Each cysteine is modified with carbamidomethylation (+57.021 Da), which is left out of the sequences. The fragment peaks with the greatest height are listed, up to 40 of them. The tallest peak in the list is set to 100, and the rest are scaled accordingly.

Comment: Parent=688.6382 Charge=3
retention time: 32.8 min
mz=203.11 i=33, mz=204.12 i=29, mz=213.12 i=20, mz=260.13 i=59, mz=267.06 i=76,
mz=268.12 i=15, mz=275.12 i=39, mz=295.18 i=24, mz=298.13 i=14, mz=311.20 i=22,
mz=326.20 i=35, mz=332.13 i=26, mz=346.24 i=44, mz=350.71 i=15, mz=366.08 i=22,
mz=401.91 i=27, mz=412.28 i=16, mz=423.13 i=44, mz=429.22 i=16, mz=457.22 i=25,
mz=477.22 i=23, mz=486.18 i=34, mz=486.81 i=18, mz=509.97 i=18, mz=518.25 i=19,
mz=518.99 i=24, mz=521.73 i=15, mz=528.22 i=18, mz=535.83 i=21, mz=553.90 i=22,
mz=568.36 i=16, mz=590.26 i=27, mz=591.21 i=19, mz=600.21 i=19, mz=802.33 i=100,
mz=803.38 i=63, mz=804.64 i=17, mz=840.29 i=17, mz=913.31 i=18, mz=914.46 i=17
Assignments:
- 204.12: y2
- 275.12: y3
- 346.24: y4
- 477.22: y5
- 590.26: y6
- 802.33: y8
- 401.91: y8^2
- 295.18: b2
- 366.08: b3
- 518.25: b8^2
- 267.06: a2
- 803.38: y8 isotope
First choice: M(+15.99)FACEHENVQPDLMAAGK - near certain, 99%
Elemental formula: C86H134N24O29S3 | Calculated mass: 2062.8911 Da | Precursor mass error: +0.8 ppm | Share of listed intensity explained: 44% | Bonds covered: 9 of 17 | Protein match: L-Lysine--8-amino-7-oxononanoate transaminase (bioK, P53555) | Protein's organism: Bacillus subtilis | Neutral mass: 2062.893 Da

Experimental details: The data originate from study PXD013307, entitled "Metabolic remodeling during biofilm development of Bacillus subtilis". Species: Bacillus subtilis subsp. subtilis NCIB 3610 = ATCC 6051 = DSM 10. Recorded for this sample: strain: NCIB 3610; material: pellicle biofilm cells; time: 32 h. Digestion protease: trypsin. MS/MS fragmentation: HCD. Fragments were measured at unit resolution, so match them within 0.5 m/z.